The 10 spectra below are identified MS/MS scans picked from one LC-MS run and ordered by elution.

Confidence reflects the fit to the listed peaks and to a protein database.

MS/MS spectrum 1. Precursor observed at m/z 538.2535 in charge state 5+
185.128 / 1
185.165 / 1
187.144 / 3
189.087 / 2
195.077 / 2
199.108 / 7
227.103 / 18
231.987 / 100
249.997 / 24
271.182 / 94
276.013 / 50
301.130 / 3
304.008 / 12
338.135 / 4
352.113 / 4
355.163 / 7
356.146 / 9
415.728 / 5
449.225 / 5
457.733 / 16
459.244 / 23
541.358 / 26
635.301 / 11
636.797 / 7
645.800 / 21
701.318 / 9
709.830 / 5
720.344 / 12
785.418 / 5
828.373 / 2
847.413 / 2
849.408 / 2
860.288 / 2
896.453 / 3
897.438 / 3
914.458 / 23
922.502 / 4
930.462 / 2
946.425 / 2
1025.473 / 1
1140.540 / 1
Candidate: KAKEQEAEPEEQEEDSSSDPRLR (confidence 0.90)
Formula: C108H175N33O47
Calculated mass: 2686.2318 Da
Intensity explained: 55%
Bond coverage: 8 of 22
Protein match: Microfibrillar-associated protein 1A (Mfap1a, C0HKD8)
Observed mass: 2686.231 Da
Peak annotations: 199.108 is int. EP-CO | 227.103 is int. EP | 271.182 is y4^2 | 338.135 is int. EPE-H2O | 356.146 is int. EPE | 415.728 is y7^2 | 457.733 is b8^2 | 459.244 is y8^2 | 541.358 is y4 | 635.301 is b11^2 | 636.797 is y11-H2O^2 | 645.800 is y11^2 | 701.318 is y12-NH3^2 | 709.830 is y12^2 | 785.418 is b7 | 828.373 is b14^2 | 896.453 is b8-H2O | 897.438 is b8-NH3 | 914.458 is b8

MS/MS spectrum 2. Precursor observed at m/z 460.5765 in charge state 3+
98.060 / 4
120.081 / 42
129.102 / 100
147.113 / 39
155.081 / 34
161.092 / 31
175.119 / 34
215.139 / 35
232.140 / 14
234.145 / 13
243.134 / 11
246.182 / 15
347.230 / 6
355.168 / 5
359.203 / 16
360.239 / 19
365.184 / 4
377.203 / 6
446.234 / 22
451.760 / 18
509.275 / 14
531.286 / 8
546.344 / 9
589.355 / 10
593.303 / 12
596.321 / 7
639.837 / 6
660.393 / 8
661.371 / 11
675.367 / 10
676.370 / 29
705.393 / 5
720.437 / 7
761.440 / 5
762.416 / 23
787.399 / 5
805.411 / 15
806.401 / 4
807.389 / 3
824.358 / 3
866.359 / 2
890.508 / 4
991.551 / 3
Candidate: TSEATKGPVSFQK (confidence 0.99)
Formula: C60H98N16O21
Calculated mass: 1378.7092 Da
Intensity explained: 41%
Bond coverage: 8 of 12
Protein match: Hyaluronan mediated motility receptor (Hmmr, Q00547)
Observed mass: 1378.708 Da
Peak annotations: 120.081 is F immonium | 129.102 is y1-H2O | 147.113 is y1 | 161.092 is a2 | 509.275 is y4 | 596.321 is y11^2 | 639.837 is y12^2 | 705.393 is y6 | 762.416 is y7 | 890.508 is y8 | 991.551 is y9

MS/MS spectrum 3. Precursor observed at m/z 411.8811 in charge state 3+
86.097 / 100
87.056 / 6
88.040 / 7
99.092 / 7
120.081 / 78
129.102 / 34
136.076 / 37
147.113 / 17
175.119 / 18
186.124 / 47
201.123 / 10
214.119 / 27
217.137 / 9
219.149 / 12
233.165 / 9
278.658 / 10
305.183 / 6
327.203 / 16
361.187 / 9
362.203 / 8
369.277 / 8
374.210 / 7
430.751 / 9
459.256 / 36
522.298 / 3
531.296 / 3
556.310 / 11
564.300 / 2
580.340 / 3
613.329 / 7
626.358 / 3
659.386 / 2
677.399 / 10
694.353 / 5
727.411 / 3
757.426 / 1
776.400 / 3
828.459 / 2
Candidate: NVLMYGPPGTGK (confidence 0.99)
Formula: C55H88N14O16S
Calculated mass: 1232.6223 Da
Intensity explained: 63%
Bond coverage: 9 of 11
Protein match: ATPase family AAA domain-containing protein 3A (Atad3a, Q925I1)
Observed mass: 1232.621 Da
Peak annotations: 86.097 is L/I immonium | 87.056 is a1 | 129.102 is y1-H2O | 136.076 is Y immonium | 147.113 is y1 | 186.124 is a2 | 214.119 is b2 | 278.658 is y6^2 | 305.183 is y3 | 327.203 is b3 | 362.203 is y4 | 459.256 is y5 | 556.310 is y6 | 613.329 is y7 | 776.400 is y8

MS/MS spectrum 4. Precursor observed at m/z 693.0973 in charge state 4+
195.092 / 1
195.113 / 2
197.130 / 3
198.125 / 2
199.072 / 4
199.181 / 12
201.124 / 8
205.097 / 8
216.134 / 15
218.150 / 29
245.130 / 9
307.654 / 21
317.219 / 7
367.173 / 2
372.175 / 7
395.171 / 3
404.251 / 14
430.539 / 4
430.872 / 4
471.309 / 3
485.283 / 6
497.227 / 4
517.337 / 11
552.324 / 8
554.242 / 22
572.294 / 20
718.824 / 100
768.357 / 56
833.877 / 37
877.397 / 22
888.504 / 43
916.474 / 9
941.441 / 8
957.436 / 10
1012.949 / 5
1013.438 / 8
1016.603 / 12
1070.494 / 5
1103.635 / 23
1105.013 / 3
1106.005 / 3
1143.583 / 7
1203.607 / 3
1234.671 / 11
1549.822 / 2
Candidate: RGREDESYNISEVMSKEEILSVAK (confidence 0.99)
Formula: C116H193N33O43S
Calculated mass: 2768.3651 Da
Intensity explained: 78%
Bond coverage: 15 of 23
Protein match: Lymphocyte-specific helicase (Hells, Q60848)
Observed mass: 2768.360 Da
Peak annotations: 198.125 is int. SK-H2O | 201.124 is y2-NH3 | 216.134 is int. SK | 218.150 is y2 | 307.654 is b5^2 | 317.219 is y3 | 372.175 is b6^2 | 404.251 is y4 | 497.227 is b8^2 | 517.337 is y5 | 552.324 is y10^2 | 554.242 is b9^2 | 718.824 is b12^2 | 768.357 is b13^2 | 833.877 is b14^2 | 877.397 is b15^2 | 888.504 is y8 | 941.441 is b16^2 | 1016.603 is y9 | 1070.494 is b18^2 | 1103.635 is y10 | 1234.671 is y11 | 1549.822 is y14

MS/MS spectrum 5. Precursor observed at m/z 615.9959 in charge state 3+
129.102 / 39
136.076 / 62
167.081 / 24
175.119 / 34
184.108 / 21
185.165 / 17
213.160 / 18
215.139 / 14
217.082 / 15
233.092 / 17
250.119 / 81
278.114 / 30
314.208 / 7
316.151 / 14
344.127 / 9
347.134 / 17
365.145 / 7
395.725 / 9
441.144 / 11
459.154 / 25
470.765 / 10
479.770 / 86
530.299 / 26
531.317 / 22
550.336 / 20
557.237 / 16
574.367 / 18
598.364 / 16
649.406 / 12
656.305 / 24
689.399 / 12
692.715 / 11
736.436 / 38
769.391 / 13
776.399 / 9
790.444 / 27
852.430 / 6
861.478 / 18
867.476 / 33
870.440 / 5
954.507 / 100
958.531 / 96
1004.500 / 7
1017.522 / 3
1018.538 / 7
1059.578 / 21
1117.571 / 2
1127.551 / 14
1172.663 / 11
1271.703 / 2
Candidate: QMTDVVLTPATDALKSR (confidence 0.99)
Formula: C78H136N22O27S
Calculated mass: 1844.9666 Da
Intensity explained: 42%
Bond coverage: 8 of 16
Protein match: Nuclear pore complex protein Nup93 (Nup93, Q8BJ71)
Observed mass: 1844.966 Da
Peak annotations: 175.119 is y1 | 314.208 is int. VLT | 316.151 is int. TDV | 344.127 is b3-NH3 | 395.725 is y7^2 | 459.154 is b4-NH3 | 470.765 is y9-H2O^2 | 479.770 is y9^2 | 530.299 is y10^2 | 557.237 is b5-H2O | 574.367 is y5 | 656.305 is b6-H2O | 689.399 is y6 | 769.391 is b7-H2O | 790.444 is y7 | 861.478 is y8 | 870.440 is b8-H2O | 958.531 is y9 | 1059.578 is y10 | 1172.663 is y11
Likely co-fragmented peptide: NYSMSVYLVR (2+), giving 278.114 is b2 | 365.145 is b3 | 550.336 is y4 | 649.406 is y5 | 736.436 is y6 | 867.476 is y7 | 954.507 is y8 | 1117.571 is y9

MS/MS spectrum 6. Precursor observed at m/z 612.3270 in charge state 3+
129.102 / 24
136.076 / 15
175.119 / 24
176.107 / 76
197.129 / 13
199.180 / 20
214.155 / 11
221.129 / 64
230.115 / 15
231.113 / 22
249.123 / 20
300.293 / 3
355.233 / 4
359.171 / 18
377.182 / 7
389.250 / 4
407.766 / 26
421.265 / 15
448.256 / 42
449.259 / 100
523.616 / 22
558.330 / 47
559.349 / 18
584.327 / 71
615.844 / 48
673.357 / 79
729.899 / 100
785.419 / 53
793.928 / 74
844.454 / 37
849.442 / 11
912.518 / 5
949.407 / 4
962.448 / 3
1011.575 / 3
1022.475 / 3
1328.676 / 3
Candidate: FTQLDDSVDRVGLITR (confidence 0.99)
Formula: C79H131N23O27
Calculated mass: 1833.9585 Da
Intensity explained: 58%
Bond coverage: 9 of 15
Protein match: Nitric oxide synthase-interacting protein (Nosip, Q9D6T0)
Observed mass: 1833.959 Da
Peak annotations: 175.119 is y1 | 221.129 is a2 | 230.115 is int. TQ | 231.113 is b2-H2O | 249.123 is b2 | 359.171 is b3-H2O | 377.182 is b3 | 389.250 is y3 | 407.766 is y7^2 | 558.330 is y10^2 | 615.844 is y11^2 | 673.357 is y12^2 | 729.899 is y13^2 | 785.419 is y14-NH3^2 | 793.928 is y14^2 | 844.454 is y15^2 | 912.518 is y8-NH3 | 1328.676 is y12-NH3

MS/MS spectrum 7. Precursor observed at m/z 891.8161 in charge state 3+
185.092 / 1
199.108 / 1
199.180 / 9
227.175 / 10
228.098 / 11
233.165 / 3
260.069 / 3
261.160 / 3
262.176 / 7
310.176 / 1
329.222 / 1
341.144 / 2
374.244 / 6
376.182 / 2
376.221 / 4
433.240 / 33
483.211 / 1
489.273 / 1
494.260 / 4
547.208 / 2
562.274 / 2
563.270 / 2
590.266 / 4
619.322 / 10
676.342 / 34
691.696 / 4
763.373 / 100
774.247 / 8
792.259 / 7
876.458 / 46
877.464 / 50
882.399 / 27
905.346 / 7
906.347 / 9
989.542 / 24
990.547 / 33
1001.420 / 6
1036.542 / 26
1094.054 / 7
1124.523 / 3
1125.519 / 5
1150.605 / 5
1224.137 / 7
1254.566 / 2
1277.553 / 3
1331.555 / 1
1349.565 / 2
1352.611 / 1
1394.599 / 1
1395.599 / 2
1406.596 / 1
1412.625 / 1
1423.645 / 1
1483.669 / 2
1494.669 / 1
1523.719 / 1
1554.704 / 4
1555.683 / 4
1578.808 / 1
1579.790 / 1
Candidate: ILFLDPSGKVRPEIINESGNPSYK (confidence 0.90)
Formula: C121H193N31O37
Calculated mass: 2672.4174 Da
Intensity explained: 14%
Bond coverage: 7 of 23
Protein match: Thioredoxin domain-containing protein 12 (Txndc12, Q9CQU0)
Observed mass: 2672.426 Da
Peak annotations: 199.108 is y3^2 | 199.180 is a2 | 227.175 is b2 | 310.176 is y2 | 374.244 is b3 | 494.260 is y4 | 1036.542 is y19^2 | 1094.054 is y20^2 | 1150.605 is y21^2 | 1224.137 is y22^2

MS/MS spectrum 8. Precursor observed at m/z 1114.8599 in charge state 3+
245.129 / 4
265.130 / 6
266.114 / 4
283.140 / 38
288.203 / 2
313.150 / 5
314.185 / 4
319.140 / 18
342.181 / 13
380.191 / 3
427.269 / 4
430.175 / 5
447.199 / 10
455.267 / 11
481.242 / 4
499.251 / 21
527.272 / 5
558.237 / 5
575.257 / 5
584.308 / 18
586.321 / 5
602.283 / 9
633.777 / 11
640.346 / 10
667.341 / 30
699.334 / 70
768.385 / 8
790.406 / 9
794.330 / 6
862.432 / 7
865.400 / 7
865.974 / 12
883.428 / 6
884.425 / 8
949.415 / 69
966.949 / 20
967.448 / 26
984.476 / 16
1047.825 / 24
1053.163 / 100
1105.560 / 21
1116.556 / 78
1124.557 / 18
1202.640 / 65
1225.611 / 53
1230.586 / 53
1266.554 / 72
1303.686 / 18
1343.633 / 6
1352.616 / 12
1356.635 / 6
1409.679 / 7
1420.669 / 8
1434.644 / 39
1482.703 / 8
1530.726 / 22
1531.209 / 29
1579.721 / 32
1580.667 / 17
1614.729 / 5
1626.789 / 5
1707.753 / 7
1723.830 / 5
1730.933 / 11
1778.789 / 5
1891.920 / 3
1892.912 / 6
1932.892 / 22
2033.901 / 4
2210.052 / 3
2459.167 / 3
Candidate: NAPPFLEDPSQLTPKEGSPAPGYPNYQQYH (confidence 0.90)
Formula: C152H216N38O48
Calculated mass: 3341.5629 Da
Intensity explained: 50%
Bond coverage: 13 of 29
Protein match: Mitochondrial import inner membrane translocase subunit Tim17-B (Timm17b, Q9Z0V7)
Observed mass: 3341.558 Da
Peak annotations: 265.130 is b3-H2O | 266.114 is b3-NH3 | 283.140 is b3 | 313.150 is int. PSQ | 319.140 is y2 | 342.181 is int. PPF | 380.191 is b4 | 430.175 is y3-NH3 | 447.199 is y3 | 455.267 is int. PPFL | 499.251 is int. PKEGS | 575.257 is y4 | 584.308 is int. PPFLE | 602.283 is int. PFLED | 633.777 is y10^2 | 640.346 is b6 | 699.334 is int. PPFLED | 949.415 is y7 | 966.949 is y17^2 | 967.448 is y17^2 isotope | 1053.163 is y28^3 | 1266.554 is y10 | 1434.644 is y12 | 1530.726 is y27^2 | 1707.753 is y15 | 1891.920 is b18-NH3 | 1892.912 is b18-NH3 isotope | 1932.892 is y17 | 2459.167 is y22

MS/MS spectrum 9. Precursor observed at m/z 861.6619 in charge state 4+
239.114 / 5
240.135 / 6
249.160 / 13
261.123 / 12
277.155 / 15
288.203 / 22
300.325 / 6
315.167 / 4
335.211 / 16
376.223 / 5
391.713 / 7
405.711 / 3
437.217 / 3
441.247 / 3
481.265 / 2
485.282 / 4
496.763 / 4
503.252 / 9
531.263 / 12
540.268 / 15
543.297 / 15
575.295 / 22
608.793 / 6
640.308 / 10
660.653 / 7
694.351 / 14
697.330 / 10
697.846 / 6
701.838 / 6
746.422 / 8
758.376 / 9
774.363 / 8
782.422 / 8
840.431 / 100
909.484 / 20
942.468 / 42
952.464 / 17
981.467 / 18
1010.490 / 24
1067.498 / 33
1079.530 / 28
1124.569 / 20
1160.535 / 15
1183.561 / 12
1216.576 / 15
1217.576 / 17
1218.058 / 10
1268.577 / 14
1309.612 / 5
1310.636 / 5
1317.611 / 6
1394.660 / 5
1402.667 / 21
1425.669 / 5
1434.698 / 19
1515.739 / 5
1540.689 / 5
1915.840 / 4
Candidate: YPIEHGIVTNWDDMEKIWHHTFYNELR (confidence 0.98)
Formula: C159H223N41O44S
Calculated mass: 3442.6193 Da
Intensity explained: 52%
Bond coverage: 17 of 26
Observed mass: 3442.618 Da
Peak annotations: 239.114 is int. HT | 261.123 is b2 | 288.203 is y2 | 315.167 is int. VTN | 405.711 is b7^2 | 437.217 is int. IEHG | 496.763 is b9-H2O^2 | 503.252 is b4 | 531.263 is y8-H2O^2 | 540.268 is y8^2 | 608.793 is y9^2 | 640.308 is b5 | 694.351 is y5 | 697.330 is b6 | 701.838 is y10^2 | 758.376 is y11^2 | 909.484 is b8 | 942.468 is y7 | 952.464 is y14^2 | 1067.498 is y16^2 | 1079.530 is y8 | 1124.569 is b10 | 1160.535 is y17^2 | 1216.576 is y9 | 1217.576 is y9 isotope | 1310.636 is b11 | 1317.611 is y20^2 | 1402.667 is y10 | 1425.669 is b12 | 1515.739 is y11 | 1540.689 is b13

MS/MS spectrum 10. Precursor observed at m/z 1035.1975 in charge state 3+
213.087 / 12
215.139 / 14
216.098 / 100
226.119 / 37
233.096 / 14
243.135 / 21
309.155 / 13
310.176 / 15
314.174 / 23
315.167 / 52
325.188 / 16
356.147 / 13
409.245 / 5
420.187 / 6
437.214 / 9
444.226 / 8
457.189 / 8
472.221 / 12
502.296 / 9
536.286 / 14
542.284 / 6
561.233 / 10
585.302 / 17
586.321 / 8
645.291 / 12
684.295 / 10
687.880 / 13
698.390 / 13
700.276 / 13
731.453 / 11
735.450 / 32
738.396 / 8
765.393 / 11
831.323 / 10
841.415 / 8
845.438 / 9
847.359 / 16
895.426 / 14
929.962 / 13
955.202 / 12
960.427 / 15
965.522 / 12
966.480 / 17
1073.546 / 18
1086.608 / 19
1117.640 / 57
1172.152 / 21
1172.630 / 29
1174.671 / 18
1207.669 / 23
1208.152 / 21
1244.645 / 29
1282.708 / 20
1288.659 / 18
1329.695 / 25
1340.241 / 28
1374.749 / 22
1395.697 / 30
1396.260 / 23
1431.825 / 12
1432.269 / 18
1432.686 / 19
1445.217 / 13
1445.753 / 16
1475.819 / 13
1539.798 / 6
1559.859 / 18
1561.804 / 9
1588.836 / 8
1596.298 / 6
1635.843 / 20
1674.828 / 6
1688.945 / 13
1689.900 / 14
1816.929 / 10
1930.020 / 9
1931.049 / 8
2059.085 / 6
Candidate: SQVMDEATALQLQEGLTSIEEVTKNLQK (confidence 0.90)
Formula: C131H223N35O49S
Calculated mass: 3102.5755 Da
Intensity explained: 26%
Bond coverage: 11 of 27
Protein match: Plectin (Plec, Q9QXS1)
Observed mass: 3102.571 Da
Peak annotations: 216.098 is b2 | 243.135 is y4-NH3^2 | 315.167 is b3 | 502.296 is y4 | 536.286 is y9-NH3^2 | 561.233 is b5 | 731.453 is y6 | 965.522 is y17^2 | 1172.152 is y21^2 | 1207.669 is y22^2 | 1329.695 is y24^2 | 1559.859 is y14 | 1816.929 is y16 | 1930.020 is y17

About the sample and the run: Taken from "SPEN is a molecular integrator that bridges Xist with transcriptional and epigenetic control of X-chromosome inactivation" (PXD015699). Sampled organism(s): Mus musculus. The sample: material: nuclear extract; extract: GFP-trap immunoprecipitate. Enzyme used for proteolysis: trypsin. The instrument was Q Exactive HF-X, and the fragmentation method was HCD.